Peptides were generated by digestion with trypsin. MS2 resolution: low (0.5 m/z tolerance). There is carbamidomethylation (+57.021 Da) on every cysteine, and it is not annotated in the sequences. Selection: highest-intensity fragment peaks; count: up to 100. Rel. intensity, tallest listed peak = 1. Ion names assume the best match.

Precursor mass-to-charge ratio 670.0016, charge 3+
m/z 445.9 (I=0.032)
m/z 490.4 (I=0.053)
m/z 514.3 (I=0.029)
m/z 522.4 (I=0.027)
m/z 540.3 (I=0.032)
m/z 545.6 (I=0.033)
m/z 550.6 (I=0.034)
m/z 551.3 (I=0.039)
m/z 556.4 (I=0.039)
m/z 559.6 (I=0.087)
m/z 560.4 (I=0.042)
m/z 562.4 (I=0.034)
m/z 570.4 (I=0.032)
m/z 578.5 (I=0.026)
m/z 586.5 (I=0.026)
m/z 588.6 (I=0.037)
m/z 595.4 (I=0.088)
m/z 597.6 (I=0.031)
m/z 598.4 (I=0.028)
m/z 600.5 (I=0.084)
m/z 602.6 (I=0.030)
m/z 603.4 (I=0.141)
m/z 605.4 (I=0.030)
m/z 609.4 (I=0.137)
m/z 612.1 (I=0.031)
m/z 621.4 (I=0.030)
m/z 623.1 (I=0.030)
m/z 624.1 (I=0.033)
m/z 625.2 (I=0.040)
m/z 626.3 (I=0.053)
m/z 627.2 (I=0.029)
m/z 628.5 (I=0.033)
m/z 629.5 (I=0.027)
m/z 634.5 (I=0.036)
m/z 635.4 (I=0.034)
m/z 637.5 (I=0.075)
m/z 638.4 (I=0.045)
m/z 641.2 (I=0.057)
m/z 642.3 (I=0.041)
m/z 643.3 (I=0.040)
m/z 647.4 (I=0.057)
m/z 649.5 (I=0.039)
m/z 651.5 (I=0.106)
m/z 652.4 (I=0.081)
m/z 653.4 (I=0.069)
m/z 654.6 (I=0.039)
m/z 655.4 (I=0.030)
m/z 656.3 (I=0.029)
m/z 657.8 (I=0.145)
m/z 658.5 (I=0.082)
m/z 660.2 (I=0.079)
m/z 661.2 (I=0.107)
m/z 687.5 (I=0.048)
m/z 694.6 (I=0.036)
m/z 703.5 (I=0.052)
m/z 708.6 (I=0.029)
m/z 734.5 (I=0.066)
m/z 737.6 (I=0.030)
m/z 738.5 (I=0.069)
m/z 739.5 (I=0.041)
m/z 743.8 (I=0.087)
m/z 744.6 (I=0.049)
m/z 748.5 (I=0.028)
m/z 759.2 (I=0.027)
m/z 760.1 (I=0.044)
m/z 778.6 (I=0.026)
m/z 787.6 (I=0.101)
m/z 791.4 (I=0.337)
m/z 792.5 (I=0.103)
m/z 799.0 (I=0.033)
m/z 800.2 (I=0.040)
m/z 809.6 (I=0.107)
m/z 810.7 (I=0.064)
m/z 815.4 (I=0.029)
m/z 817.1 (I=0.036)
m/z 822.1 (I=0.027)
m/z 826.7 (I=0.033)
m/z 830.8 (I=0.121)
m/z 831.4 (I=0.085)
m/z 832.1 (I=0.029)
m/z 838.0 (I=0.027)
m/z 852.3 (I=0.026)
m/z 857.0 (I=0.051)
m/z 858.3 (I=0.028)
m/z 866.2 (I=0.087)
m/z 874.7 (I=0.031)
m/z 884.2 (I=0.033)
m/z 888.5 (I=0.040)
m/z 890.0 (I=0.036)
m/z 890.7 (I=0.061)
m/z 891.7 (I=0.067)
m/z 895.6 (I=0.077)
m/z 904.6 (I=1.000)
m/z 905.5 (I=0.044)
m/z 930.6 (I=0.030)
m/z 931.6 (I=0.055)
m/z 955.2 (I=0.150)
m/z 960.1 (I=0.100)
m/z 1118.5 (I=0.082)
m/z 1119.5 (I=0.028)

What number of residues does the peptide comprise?
A total of 18 residues.

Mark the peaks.
522.4 is b5, 559.6 is b10²⁺, 600.5 is b11-H2O²⁺, 603.4 is y5, 609.4 is b11²⁺, 734.5 is y6, 743.8 is y13²⁺, 787.6 is y14²⁺, 791.4 is y7, 792.5 is y7 13C, 830.8 is y15²⁺, 904.6 is y16²⁺, 955.2 is y17²⁺, 1118.5 is b10, 1119.5 is b10 13C

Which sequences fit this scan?
  VTFSSIDHCAVGMITELK (99%)

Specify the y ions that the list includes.
y5, y6, y7, y13, y14, y15, y16 and y17.